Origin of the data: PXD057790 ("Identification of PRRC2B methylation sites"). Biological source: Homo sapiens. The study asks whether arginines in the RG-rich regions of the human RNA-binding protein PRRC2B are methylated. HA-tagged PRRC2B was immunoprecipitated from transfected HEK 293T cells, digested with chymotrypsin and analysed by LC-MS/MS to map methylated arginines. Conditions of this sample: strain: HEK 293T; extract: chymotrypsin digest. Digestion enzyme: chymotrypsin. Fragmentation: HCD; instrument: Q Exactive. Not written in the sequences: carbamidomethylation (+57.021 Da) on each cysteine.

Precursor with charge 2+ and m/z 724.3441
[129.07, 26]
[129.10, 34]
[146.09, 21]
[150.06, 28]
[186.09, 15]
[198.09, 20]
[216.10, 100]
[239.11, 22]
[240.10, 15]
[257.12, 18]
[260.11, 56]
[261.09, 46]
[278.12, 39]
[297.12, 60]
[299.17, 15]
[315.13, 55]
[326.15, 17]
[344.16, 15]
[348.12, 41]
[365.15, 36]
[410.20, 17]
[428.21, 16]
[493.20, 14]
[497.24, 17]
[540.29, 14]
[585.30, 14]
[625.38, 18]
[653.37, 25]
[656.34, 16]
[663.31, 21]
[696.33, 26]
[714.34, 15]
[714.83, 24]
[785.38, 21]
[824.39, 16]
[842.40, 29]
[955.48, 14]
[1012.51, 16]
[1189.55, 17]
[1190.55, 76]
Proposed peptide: EGQLSQAAGLGASQM (confident, 99%)
Mods: none
Formula: C58H98N18O23S
Calculated mass: 1446.6773 Da
Error: -2.5 ppm
From protein: Protein PRRC2B (PRRC2B, Q5JSZ5)
Position in protein: 2054-2068
Protein's organism: Homo sapiens
Observed mass: 1446.674 Da
Peptide ends: one end was not made by the enzyme
Order taken from the database: E1-Q3, S5-A7
Peak assignments: 150.06 (y(1)) | 278.12 (y(2)) | 365.15 (y(3)) | 493.20 (y(5)) | 663.31 (y(7)) | 315.13 (b(3)) | 428.21 (b(4)) | 714.34 (b(7)) | 785.38 (b(8)) | 842.40 (b(9)) | 955.48 (b(10)) | 1012.51 (b(11)) | 260.11 (y(2)-H2O) | 261.09 (y(2)-NH3) | 348.12 (y(3)-NH3) | 297.12 (b(3)-H2O) | 410.20 (b(4)-H2O) | 497.24 (b(5)-H2O) | 696.33 (b(7)-H2O) | 824.39 (b(9)-H2O) | 129.07 (int(AG)) | 186.09 (int(GQ)) | 198.09 (int(SQ-H2O)) | 216.10 (int(SQ)) | 299.17 (int(GQL)) | 344.16 (int(GASQ))